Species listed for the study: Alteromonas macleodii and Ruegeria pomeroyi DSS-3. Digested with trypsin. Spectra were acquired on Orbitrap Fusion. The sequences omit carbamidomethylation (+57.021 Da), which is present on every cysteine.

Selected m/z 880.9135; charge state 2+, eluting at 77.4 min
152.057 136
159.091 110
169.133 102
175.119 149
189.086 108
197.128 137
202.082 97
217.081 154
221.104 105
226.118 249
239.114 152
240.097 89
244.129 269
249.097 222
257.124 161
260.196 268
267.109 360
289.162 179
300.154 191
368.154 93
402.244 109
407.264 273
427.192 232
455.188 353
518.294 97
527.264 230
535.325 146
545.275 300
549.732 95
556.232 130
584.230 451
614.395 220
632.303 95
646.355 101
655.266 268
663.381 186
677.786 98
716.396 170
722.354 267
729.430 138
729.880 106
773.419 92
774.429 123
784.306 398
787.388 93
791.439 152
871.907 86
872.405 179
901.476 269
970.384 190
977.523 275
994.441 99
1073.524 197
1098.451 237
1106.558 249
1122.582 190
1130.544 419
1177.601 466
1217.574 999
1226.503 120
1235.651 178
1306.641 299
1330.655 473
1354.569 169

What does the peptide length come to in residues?
14 residues.

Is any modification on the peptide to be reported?
No reportable modification.

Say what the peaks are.
260.196 = y2 +LK, 407.264 = y3 +F, 535.325 = y4 +Q, 663.381 = y5 +Q, 791.439 = y6 +Q, 977.523 = y7 +W, 1106.558 = y8 +E, 1177.601 = y9 +A, 1306.641 = y10 +E, 722.354 = y11^2 +H, 189.086 = b2 +TS, 455.188 = b4 +EH, 584.230 = b5 +E, 655.266 = b6 +A, 784.306 = b7 +E, 970.384 = b8 +W, 1098.451 = b9 +Q, 549.732 = b9^2, 1226.503 = b10 +Q, 1354.569 = b11 +Q, 677.786 = b11^2, 518.294 = y4-NH3, 646.355 = y5-NH3, 545.275 = y8-NH3^2, 427.192 = a4, 556.232 = a5, 871.907 = precursor-H2O^2, 872.405 = precursor-NH3^2, 217.081 = internal-SE, 239.114 = internal-EH-CO, 249.097 = internal-EH-H2O, 257.124 = internal-QQ, 267.109 = internal-EH, 159.091 = immonium W

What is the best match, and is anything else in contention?
TSEHEAEWQQQFLK
Chance of being right: 99%
Probable co-eluting peptide: GMDKLSGGDGDDVLLGGR, 2+, precursor 881.42. Ions: 175.119 = y1, 289.162 = y3, 402.244 = y4, 614.395 = y6, 632.303 = b6, 901.476 = y9, 1073.524 = y11, 1130.544 = y12, 1217.574 = y13, 1330.655 = y14